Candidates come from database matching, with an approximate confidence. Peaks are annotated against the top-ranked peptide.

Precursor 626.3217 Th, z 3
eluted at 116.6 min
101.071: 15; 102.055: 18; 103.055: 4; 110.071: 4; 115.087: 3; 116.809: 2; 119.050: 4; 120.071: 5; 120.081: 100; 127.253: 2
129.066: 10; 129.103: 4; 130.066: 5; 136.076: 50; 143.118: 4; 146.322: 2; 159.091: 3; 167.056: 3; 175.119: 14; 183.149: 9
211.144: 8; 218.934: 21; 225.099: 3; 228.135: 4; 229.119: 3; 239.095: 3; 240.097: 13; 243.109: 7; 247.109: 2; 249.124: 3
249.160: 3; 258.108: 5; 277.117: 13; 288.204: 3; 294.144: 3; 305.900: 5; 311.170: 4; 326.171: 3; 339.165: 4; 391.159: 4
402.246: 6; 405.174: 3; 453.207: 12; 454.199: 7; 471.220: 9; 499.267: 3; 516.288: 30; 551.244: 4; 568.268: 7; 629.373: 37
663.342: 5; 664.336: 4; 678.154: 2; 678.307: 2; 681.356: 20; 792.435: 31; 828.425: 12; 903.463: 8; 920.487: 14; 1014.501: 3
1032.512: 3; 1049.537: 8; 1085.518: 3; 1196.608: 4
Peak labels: 175.12 y1 +R, 288.20 y2 +L, 402.25 y3 +N, 516.29 y4 +N, 629.37 y5 +I, 792.44 y6 +Y, 920.49 y7 +Q, 1049.54 y8 +E, 1196.61 y9 +F, 243.11 b2 +QN, 471.22 b4 +LD, 568.27 b5 +P, 681.36 b6 +L, 828.43 b7 +F, 1085.52 b9 +EQ, 499.27 y4-NH3, 903.46 y7-NH3, 1032.51 y8-NH3, 225.10 b2-H2O, 339.17 b3-NH3, 453.21 b4-H2O, 551.24 b5-NH3, 663.34 b6-H2O, 664.34 b6-NH3, 101.07 a1, 183.15 internal-PL-CO, 211.14 internal-PL, 228.14 internal-NL, 229.12 internal-LD, 240.10 internal-EQ-H2O, 249.12 internal-FE-CO, 258.11 internal-EQ, 277.12 internal-FE, 326.17 internal-LDP, 405.17 internal-FEQ, 102.06 immonium E, 120.08 immonium F, 136.08 immonium Y
Best match: QNLDPLFEQYINNLR - firm
Formula: C84H129N23O26 | Error: -2.5 ppm | Matched intensity: 82% | Cleavages seen: 12 of 14 | Species: Mus musculus | Observed mass: 1875.943 Da | Order taken from the database: Q1-N2, L3-D4

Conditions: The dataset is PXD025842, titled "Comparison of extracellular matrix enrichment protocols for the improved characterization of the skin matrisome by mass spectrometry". The sample originates from Mus musculus. Skin fractionated by sequential buffers; 10 µg soluble protein or 5 mg pellet reduced, alkylated, PNGase-F deglycosylated, Lys-C/trypsin digested, C18 desalted; LC-MS/MS on Q Exactive HF. Sample details: material: back skin; extract: enzymatic decellularization (phospholipase A2). Protease used: trypsin. Measured on Q Exactive HF.